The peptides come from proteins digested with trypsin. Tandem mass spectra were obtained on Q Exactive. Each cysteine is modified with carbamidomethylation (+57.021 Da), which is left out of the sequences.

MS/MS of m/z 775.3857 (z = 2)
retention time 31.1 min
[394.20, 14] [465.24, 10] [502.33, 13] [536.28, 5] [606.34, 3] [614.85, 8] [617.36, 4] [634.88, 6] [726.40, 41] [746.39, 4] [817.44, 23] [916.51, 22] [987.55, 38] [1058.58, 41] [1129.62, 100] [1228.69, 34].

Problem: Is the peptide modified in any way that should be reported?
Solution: Reportable modification: yes; phosphorylation on S1.

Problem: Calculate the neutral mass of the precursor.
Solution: The calculation (m/z − 1.00728) × 2 returns 1548.757 Da.

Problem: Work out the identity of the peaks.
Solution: 502.33 (y(5)), 617.36 (y(6) +D), 746.39 (y(7) +E), 817.44 (y(8) +A), 916.51 (y(9) +V), 987.55 (y(10) +A), 1058.58 (y(11) +A), 1129.62 (y(12) +A), 1228.69 (y(13) +V), 614.85 (y(13)^2), 606.34 (y(13)-NH3^2), 394.20 (b(5)-H3PO4), 465.24 (b(6)-H3PO4), 536.28 (b(7)-H3PO4), 726.40 (precursor-H3PO4^2)

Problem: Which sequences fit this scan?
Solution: S[Phospho]PGVAAAVAEDGGLKK
Confidence: 0.99

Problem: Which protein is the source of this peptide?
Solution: DCN1-like protein 5 (DCUN1D5, Q9BTE7), residues 9 to 24.

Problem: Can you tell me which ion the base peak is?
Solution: The peak at m/z 1129.62 belongs to y(12), i.e. the last 12 residues (AAAVAEDGGLKK), charge 1+.

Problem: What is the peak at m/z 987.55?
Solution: The m/z 987.55 peak is y(10), meaning the last 10 residues (AVAEDGGLKK), charge 1+.